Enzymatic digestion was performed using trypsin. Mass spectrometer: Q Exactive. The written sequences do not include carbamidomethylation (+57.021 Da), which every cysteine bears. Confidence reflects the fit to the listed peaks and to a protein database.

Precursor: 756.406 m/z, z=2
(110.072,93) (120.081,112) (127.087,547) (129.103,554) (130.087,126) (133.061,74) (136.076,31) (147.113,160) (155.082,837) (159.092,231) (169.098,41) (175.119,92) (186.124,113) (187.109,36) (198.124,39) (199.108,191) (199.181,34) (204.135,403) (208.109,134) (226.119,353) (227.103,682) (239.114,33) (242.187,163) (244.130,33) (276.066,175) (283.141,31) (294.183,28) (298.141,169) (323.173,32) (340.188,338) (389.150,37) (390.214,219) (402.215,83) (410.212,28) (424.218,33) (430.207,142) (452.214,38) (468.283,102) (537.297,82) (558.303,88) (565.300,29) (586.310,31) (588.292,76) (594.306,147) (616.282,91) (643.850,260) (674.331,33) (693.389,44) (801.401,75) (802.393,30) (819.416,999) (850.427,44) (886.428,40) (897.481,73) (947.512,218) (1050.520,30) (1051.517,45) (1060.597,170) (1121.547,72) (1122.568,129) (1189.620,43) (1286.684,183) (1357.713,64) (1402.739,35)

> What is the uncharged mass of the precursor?
Neutral mass: 1510.797 Da; formula: (m/z − 1.00728) × 2.

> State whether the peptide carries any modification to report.
Modifications to report: none.

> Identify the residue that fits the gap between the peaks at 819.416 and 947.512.
The spacing of 128.096 matches lysine (K), whose residue mass is 128.095.

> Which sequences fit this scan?
1. GPAPEIKPQGFWGK - confident

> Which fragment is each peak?
y1 147.113 | y2 204.135 | y3 390.214 | y5 594.306 | y7 819.416 | y7++ 410.212 | y8 947.512 | y9 1060.597 | y11 1286.684 | y11++ 643.850 | b2 155.082 | b3 226.119 | b4 323.173 | b5 452.214 | b6 565.300 | b7 693.389 | y1-H2O 129.103 | y1-NH3 130.087 | y2-H2O 186.124 | y2-NH3 187.109 | y7-NH3 802.393 | b3-H2O 208.109 | a2 127.087 | a3 198.124 | a5 424.218 | int PA 169.098 | int PE-CO 199.108 | int PE 227.103 | int IK 242.187 | int PQG 283.141 | int APE 298.141 | int PEI 340.188 | int PQGF 430.207 | int PEIK 468.283 | imm(F) 120.081 | imm(W) 159.092